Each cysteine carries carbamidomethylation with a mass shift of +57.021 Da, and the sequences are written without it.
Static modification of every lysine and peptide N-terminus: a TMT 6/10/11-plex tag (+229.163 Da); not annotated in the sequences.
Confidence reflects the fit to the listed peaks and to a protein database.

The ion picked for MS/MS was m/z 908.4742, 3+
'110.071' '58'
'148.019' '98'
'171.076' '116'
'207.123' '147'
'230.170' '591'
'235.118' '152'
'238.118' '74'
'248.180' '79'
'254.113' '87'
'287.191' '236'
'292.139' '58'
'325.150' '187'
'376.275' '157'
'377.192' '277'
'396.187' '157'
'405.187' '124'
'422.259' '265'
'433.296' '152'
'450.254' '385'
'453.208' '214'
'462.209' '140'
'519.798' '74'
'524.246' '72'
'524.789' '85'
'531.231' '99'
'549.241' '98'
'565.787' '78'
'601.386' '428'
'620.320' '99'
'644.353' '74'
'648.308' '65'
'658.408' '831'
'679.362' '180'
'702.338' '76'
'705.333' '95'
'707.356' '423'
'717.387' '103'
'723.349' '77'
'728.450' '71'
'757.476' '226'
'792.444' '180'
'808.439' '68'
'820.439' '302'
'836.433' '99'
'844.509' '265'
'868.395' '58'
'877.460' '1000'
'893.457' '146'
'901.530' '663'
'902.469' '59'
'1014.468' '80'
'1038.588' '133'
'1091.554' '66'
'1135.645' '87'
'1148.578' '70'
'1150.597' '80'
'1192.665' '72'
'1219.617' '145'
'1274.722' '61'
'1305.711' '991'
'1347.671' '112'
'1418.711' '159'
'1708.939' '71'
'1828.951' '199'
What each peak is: {"b(7)": 877.460, "y(12)": 1305.711, "y(5)": 658.408, "y(8)": 901.530, "intact tag": 230.170, "y(4)": 601.386, "b(5)": 707.356, "b(2)": 450.254, "b(6)": 820.439, "a(2)": 422.259, "y(7)": 844.509, "b(1)": 287.191, "y(6)": 757.476, "y(19)-H2O": 1828.951, "a(5)": 679.362, "a(6)": 792.444, "b(14)": 1418.711, "y(1)": 376.275, "y(2)": 433.296, "internal PH": 235.118, "internal PH-CO": 207.123, "b(11)": 1219.617, "internal P(+15.99)GPHG": 462.209, "y(9)": 1038.588, "internal P(+15.99)GPH": 405.187, "internal P(+15.99)G": 171.076, "b(13)": 1347.671, "y(14)(2+)": 717.387, "b(4)": 620.320, "internal P(+15.99)GPHGS": 549.241, "y(10)": 1135.645, "y(9)(2+)": 519.798, "y(12)-H2O(2+)": 644.353, "y(11)": 1192.665, "b(10)": 1148.578, "b(9)": 1091.554, "p-H2O(3+)": 902.469, "internal GPH": 292.139, "immonium H": 110.071}
Candidate sequences:
1) GYP(+15.99)GSIGP(+15.99)TGAAGAP(+15.99)GPHGSVGPAGK (fair)

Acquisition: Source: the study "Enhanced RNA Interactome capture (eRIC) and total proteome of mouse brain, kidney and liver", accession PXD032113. The sample was prepared from Mus musculus. Organ cryosections UV-crosslinked (254 nm) or not, lysed, poly(A) RNPs captured on LNA2.T beads and RNase-eluted; SP3 digestion, TMT10plex labelling, high-pH fractionation; nano-LC C18 on Orbitrap Fusion Lumos, positive DDA. Recorded for this sample: strain: C57BL/6J; genotype: wild type. Protein digestion was performed with trypsin. Instrument for these spectra: Orbitrap Fusion Lumos.